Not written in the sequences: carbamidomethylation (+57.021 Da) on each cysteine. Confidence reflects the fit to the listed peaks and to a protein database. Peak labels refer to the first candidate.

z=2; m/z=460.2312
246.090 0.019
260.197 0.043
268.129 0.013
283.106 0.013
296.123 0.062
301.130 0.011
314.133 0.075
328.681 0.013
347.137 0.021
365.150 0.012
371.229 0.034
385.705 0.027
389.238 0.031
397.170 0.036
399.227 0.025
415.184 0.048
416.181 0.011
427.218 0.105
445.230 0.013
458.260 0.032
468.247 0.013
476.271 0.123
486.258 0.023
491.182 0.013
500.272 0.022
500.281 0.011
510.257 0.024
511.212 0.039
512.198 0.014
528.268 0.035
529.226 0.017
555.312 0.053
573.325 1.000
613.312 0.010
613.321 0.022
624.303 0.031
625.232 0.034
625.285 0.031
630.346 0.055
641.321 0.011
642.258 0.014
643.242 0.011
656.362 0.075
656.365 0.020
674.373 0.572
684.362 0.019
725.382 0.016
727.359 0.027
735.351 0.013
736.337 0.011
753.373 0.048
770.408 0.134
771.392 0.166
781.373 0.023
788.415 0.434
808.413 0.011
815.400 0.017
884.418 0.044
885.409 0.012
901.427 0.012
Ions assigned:
  246.09 b2
  260.20 y2
  296.12 internal PSE-H2O
  314.13 internal PSE
  328.68 y6-H2O^2+
  347.14 b3
  371.23 y3-H2O
  385.71 y7-H2O^2+
  389.24 y3
  415.18 internal TPSE
  427.22 internal PSEL
  458.26 y4-H2O
  476.27 y4
  555.31 y5-H2O
  573.33 y5
  642.26 b6-H2O
  643.24 b6-NH3
  656.36 y6-H2O
  674.37 y6
  770.41 y7-H2O
  771.39 y7-NH3
  788.42 y7
Interpretation: MNTPSELK 0.99
PTMs: none; Precursor mass error: -0.2 ppm; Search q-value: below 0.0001; Protein match: Glycine cleavage system H protein (gcvH, A0A3M7TC47); Protein positions: 1-8; Species: Chryseobacterium nematophagum; Neutral mass: 918.448 Da; Stretches of unproven order: L7-K8

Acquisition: Sample from Chryseobacterium nematophagum. Digestion was done with trypsin. Measurements were performed with timsTOF HT as the instrument.